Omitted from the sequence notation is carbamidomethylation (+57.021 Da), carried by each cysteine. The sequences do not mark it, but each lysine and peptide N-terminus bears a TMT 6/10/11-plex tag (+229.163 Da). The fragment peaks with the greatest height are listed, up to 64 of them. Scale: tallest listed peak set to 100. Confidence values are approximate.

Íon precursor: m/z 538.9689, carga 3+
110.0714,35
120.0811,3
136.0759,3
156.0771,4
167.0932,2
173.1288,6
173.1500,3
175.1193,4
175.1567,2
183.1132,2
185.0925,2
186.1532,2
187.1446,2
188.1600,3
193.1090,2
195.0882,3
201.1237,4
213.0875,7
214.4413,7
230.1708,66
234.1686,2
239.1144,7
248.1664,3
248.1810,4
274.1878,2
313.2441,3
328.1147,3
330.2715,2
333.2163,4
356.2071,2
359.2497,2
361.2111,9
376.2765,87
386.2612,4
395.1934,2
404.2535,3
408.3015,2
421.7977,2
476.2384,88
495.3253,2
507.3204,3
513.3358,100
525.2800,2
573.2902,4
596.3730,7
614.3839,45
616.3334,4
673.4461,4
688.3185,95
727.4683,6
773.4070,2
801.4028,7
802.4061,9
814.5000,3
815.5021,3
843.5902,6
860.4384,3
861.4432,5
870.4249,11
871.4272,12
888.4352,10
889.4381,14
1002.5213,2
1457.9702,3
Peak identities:
ion	m/z
y1 +K	376.2765
y2 +H	513.3358
y3 +T	614.3839
y4 +L	727.4683
y5 +S	814.5000
b1 +M	361.2111
b2 +D	476.2384
b3 +P	573.2902
b4 +D	688.3185
b5 +L	801.4028
b6 +S	888.4352
y1-NH3	359.2497
y2-H2O	495.3253
y3-H2O	596.3730
b6-H2O	870.4249
a1	333.2163
a5	773.4070
a6	860.4384
internal-LS-CO	173.1288
internal-LS-H2O	183.1132
internal-DP-CO	185.0925
internal-LS	201.1237
internal-DP	213.0875
internal-TH	239.1144
internal-DPD	328.1147
immonium H	110.0714
cleaved tag	230.1708
Plausible peptides:
- MDPDLSLTHK: 0.99
Error: -0.2 ppm; Matched intensity: 82%; Bonds covered: 9 of 9; Species: Homo sapiens; Order not shown by the fragments: none

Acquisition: Species of origin: Homo sapiens. Recorded for this sample: strain: iPSC line with NKX2-1 GFP and SFTPC tdTomato reporters; material: iPSC-derived alveolar epithelial type 2 cells; genotype: doxycycline-inducible KRAS G12D in AAVS1; extract: whole proteome; tmt mix: doxycycline vs vehicle. Digest: trypsin. The instrument used was Q Exactive HF-X. Fragment m/z values are singly charged equivalents where a charge could be assigned, and as recorded otherwise.